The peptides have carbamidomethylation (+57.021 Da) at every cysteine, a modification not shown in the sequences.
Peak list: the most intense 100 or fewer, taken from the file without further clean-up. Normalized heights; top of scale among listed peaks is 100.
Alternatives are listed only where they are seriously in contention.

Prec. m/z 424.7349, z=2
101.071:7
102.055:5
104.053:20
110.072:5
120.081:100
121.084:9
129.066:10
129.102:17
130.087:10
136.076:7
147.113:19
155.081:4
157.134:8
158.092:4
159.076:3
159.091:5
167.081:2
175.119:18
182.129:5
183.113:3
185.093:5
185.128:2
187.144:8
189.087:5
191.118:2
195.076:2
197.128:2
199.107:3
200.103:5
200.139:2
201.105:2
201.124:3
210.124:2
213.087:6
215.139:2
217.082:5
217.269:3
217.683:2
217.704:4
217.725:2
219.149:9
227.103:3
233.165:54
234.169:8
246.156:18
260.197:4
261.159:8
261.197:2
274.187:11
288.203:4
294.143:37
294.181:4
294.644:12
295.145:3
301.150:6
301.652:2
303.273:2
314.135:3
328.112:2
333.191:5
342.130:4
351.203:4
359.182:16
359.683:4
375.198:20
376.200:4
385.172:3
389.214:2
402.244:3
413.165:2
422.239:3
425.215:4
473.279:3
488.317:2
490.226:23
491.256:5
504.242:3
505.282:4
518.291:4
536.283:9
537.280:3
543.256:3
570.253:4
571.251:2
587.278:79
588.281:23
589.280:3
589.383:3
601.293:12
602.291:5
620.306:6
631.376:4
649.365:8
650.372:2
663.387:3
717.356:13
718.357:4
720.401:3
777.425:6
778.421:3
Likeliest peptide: AGALNAGFK (confidence 99%)
Mass error: +0.1 ppm
Cleavages seen: 8 of 8
From protein: Glial fibrillary acidic protein (GFAP, P14136)
Residues: 55-63
Peptide ends: one end was not made by the enzyme
Residues whose order the peaks leave open: none
Explained peaks: 101.071 -> a2, 120.081 -> F immonium, 121.084 -> F immonium M+1, 129.066 -> b2, 129.102 -> y1-H2O, 130.087 -> y1-NH3, 147.113 -> y1, 200.103 -> b3, 294.181 -> y2, 333.191 -> y3-H2O, 351.203 -> y3, 389.214 -> y8++, 422.239 -> y4, 536.283 -> y5, 649.365 -> y6, 650.372 -> y6 M+1, 720.401 -> y7, 777.425 -> y8, 778.421 -> y8 M+1

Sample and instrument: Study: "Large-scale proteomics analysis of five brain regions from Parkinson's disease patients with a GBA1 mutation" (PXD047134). Sample species: Homo sapiens. Recorded for this sample: material: brain tissue; clinical group: idiopathic Parkinson's disease. Enzymatic digestion was performed using trypsin. Tandem mass spectra were obtained on Q Exactive HF by means of HCD fragmentation.